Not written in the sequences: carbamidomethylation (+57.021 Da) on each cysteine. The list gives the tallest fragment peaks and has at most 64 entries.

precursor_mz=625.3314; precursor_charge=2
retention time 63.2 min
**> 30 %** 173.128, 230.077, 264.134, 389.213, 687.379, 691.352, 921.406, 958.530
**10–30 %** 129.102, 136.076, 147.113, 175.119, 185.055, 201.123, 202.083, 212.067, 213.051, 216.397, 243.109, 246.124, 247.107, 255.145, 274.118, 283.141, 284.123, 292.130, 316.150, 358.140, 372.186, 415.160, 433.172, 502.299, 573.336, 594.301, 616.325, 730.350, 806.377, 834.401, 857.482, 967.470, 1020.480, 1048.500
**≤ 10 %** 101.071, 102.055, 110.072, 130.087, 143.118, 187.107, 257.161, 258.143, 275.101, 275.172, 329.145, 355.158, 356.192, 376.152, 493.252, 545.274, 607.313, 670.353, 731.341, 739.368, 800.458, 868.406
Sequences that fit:
1. QYTGINAINQK: 99%
Calculated monoisotopic mass: 1248.6463 Da
Precursor error: +1.6 ppm
Intensity explained: 38%
Backbone bonds with an ion: 9 of 10
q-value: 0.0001
Measured neutral mass: 1248.648 Da
Residues the ladder does not order: Q1-Y2
Explained peaks:
- a1, 101.071
- y1-H2O, 129.102
- y1-NH3, 130.087
- immonium Y, 136.076
- y1, 147.113
- y2-H2O, 257.161
- y2-NH3, 258.143
- a2, 264.134
- b2-H2O, 274.118
- b2-NH3, 275.101
- y2, 275.172
- b2, 292.130
- internal INQ, 356.192
- y3-NH3, 372.186
- b3-NH3, 376.152
- y3, 389.213
- b4-NH3, 433.172
- y4, 502.299
- b5-H2O, 545.274
- y5, 573.336
- precursor-H2O^2, 616.325
- y6-NH3, 670.353
- y6, 687.379
- b7-H2O, 730.350
- b7-NH3, 731.341
- y7, 800.458
- y8, 857.482
- y9, 958.530
Apparently also in the isolation window: DNVDDPTGNFR/2 at m/z 625.28, with y1 175.119, b2 230.077, b3 329.145, y4 493.252, y5 594.301, y6 691.352, y7 806.377, y8 921.406, y9 1020.480

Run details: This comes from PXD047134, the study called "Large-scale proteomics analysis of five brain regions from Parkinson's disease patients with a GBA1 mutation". The biological material was derived from Homo sapiens. Sample conditions: material: brain tissue; clinical group: idiopathic Parkinson's disease. Proteins were cut into peptides with trypsin. Which instrument and fragmentation? Q Exactive HF and HCD.